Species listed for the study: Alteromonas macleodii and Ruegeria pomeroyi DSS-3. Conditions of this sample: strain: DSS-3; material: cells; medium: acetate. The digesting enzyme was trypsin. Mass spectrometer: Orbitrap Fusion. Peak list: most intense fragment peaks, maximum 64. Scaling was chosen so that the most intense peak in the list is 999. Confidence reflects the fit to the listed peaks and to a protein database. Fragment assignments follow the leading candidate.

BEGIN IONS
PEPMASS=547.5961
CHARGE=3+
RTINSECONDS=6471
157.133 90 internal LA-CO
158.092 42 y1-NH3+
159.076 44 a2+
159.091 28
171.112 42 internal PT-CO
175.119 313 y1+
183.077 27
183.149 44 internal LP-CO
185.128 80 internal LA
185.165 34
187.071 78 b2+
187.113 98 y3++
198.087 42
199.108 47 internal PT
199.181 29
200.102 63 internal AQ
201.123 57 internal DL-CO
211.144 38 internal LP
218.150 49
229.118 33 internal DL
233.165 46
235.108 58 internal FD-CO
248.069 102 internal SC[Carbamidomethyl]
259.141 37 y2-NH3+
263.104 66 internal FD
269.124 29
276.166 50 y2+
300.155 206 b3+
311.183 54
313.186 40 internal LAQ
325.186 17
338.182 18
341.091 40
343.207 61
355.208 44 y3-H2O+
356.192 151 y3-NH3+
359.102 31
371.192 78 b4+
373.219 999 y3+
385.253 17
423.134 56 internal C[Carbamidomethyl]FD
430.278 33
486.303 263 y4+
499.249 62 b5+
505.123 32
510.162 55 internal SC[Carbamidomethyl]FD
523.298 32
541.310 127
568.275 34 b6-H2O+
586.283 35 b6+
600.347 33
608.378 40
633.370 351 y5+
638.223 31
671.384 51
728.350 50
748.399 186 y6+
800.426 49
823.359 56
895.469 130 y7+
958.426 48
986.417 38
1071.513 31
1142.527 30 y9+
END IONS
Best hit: ADLAQSC[Carbamidomethyl]FDFLPTR
Estimated probability: 0.99
Mods: carbamidomethylation on C7 | Formula: C72H109N19O23S | Theoretical neutral mass: 1639.7664 Da | Share of listed intensity explained: 78% | Bond coverage: 12 of 13 | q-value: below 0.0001 | Organism: Ruegeria pomeroyi | Neutral mass: 1639.766 Da | Order taken from the database: A1-D2